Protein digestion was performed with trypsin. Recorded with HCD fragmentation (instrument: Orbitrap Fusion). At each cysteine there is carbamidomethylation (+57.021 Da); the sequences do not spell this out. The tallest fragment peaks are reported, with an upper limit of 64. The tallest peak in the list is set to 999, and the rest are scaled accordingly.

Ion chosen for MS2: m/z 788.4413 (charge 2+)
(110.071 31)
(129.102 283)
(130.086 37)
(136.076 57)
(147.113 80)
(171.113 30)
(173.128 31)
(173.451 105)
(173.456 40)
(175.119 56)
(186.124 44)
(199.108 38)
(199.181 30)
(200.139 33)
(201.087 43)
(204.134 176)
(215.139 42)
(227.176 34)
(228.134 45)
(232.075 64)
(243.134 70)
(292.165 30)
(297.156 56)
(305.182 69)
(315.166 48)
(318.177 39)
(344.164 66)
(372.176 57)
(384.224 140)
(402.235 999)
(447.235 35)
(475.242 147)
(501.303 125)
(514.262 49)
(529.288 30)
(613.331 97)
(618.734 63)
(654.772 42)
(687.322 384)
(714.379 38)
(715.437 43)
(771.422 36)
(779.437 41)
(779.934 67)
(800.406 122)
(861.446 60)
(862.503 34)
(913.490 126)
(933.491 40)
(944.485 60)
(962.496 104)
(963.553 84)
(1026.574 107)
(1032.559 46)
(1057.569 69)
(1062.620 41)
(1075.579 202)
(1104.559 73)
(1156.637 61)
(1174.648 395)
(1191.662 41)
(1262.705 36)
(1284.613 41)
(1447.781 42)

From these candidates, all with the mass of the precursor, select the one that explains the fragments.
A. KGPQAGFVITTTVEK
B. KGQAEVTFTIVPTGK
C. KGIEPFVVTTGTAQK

Candidate B.

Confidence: confident
Assigned peaks: 129.102 -> y1-H2O; 130.086 -> y1-NH3; 147.113 -> y1; 171.113 -> internal PT-CO; 186.124 -> b2; 199.108 -> internal PT; 201.087 -> internal AE; 204.134 -> y2; 215.139 -> internal TI; 297.156 -> b3-NH3; 305.182 -> y3; 384.224 -> y4-H2O; 402.235 -> y4; 501.303 -> y5; 514.262 -> b5; 529.288 -> b10-H2O++; 613.331 -> b6; 714.379 -> b7; 715.437 -> y7; 779.437 -> precursor-H2O++; 779.934 -> precursor-NH3++; 861.446 -> b8; 862.503 -> y8; 944.485 -> b9-H2O; 962.496 -> b9; 963.553 -> y9; 1057.569 -> b10-H2O; 1062.620 -> y10; 1075.579 -> b10; 1156.637 -> b11-H2O; 1174.648 -> b11; 1191.662 -> y11; 1262.705 -> y12; 1447.781 -> y14